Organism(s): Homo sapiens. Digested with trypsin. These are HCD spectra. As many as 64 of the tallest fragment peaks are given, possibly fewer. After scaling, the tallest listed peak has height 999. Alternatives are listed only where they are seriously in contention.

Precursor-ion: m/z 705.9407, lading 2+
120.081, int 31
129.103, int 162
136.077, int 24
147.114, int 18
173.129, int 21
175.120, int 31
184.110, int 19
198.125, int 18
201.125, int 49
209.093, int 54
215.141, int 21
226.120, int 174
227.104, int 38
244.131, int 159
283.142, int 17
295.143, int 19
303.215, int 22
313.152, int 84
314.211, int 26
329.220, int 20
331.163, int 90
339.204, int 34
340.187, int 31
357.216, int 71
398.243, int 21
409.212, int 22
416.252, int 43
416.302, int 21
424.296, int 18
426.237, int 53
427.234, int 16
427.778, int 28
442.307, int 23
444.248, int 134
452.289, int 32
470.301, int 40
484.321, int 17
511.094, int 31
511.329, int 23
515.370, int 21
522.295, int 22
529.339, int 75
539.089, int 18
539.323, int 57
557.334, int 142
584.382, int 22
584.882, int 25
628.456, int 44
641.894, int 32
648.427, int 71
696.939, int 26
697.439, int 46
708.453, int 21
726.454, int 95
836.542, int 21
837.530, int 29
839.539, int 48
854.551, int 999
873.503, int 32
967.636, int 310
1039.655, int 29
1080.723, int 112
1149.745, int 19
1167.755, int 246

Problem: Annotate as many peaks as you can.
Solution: 147.11 -> y1 +K, 303.22 -> y2 +R, 416.30 -> y3 +L, 515.37 -> y4 +V, 628.46 -> y5 +L, 854.55 -> y7 +PE, 427.78 -> y7++, 967.64 -> y8 +L, 484.32 -> y8++, 1080.72 -> y9 +I, 1167.76 -> y10 +S, 584.38 -> y10++, 648.43 -> y11++ +K, 244.13 -> b2 +DK, 331.16 -> b3 +S, 444.25 -> b4 +I, 557.33 -> b5 +L, 129.10 -> y1-H2O, 836.54 -> y7-H2O, 837.53 -> y7-NH3, 1149.75 -> y10-H2O, 226.12 -> b2-H2O, 227.10 -> b2-NH3, 313.15 -> b3-H2O, 426.24 -> b4-H2O, 539.32 -> b5-H2O, 416.25 -> a4, 529.34 -> a5, 696.94 -> precursor-H2O++, 173.13 -> internal SI-CO, 201.13 -> internal SI, 314.21 -> internal SIL, 329.22 -> internal KSI, 340.19 -> internal LPE, 442.31 -> internal KSIL, 584.88 -> y10++ 13C

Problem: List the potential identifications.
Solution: DKSILPELVLRK
Chance of being right: 0.99

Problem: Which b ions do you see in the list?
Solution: b2, b3, b4 and b5.

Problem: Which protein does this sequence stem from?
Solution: Protocadherin alpha-12 (PCDHA12, Q9UN75), residues 187 to 198.